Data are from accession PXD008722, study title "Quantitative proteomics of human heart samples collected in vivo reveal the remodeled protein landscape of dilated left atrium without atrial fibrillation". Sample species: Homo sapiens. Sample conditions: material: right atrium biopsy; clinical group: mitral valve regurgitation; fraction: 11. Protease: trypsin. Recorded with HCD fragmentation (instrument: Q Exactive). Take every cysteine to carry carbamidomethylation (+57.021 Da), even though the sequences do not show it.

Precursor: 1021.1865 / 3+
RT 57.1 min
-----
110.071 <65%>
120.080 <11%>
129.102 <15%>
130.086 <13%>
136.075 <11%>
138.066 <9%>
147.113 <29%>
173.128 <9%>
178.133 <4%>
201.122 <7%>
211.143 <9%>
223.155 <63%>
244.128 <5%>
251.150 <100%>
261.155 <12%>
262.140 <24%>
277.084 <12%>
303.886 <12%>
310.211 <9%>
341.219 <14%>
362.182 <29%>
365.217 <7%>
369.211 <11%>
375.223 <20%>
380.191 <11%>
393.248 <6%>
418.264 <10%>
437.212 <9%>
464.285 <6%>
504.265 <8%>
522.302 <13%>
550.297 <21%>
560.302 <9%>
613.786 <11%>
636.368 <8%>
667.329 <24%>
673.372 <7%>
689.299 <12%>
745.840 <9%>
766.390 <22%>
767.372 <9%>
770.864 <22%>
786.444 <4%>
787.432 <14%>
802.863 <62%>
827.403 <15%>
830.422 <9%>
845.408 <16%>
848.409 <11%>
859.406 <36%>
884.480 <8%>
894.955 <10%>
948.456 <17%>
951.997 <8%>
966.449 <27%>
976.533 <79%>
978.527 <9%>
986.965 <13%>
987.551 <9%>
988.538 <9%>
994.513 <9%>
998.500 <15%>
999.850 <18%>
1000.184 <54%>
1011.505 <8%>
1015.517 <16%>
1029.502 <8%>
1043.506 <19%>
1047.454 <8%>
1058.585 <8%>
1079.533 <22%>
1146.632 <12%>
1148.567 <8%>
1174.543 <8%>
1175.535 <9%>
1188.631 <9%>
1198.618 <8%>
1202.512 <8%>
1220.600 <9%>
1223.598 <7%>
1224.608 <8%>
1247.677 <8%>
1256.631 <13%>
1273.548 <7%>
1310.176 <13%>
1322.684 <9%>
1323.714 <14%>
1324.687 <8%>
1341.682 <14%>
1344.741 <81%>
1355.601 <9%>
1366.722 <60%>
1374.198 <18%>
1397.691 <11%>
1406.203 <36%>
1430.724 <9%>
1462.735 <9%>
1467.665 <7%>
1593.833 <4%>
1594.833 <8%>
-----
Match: HLEGLSEEAIM[+15.9949]ELNLPTGIPIVYELDK and a sodium ion in place of a proton (+21.982 Da), position not fixed by the fragments
Match probability: 90%
Protein's organism: Homo sapiens | Observed mass: 3060.538 Da
What each peak is: y1 (147.113); y2 (262.140); y3 (375.223); y4 (504.265); y5 (667.329); y6 (766.390); y8 (976.533); y10 (1146.632); y11 (1247.677); y12 (1344.741); y14^2 (786.444); y22^2 (1256.631); y24^2 (1341.682); y25^2 (1406.203); y26^2 (1462.735); b2 (251.150); b3 (380.191); b4 (437.212); b5 (550.297); b9 (966.449); b10 (1079.533); b11^2 (613.786); b12^2 (689.299); b13^2 (745.840); b14^2 (802.863); b15^2 (859.406); b18^2 (986.965); b19^2 (1043.506); b21^2 (1148.567); y1-H2O (129.102); y1-NH3 (130.086); y2-H2O (244.128); y25-CH4SO^2 (1374.198); y25-NH3^2 (1397.691); b3-H2O (362.182); a2 (223.155); a5 (522.302); p-CH4SO^3 (999.850); p-NH3^3 (1015.517); internal LS-CO (173.128); internal LS (201.122); internal LP (211.143); internal PIV (310.211); internal LNL (341.219); internal LPTG (369.211); immonium H (110.071); immonium Y (136.075); p-CH4SO^3+i (1000.184)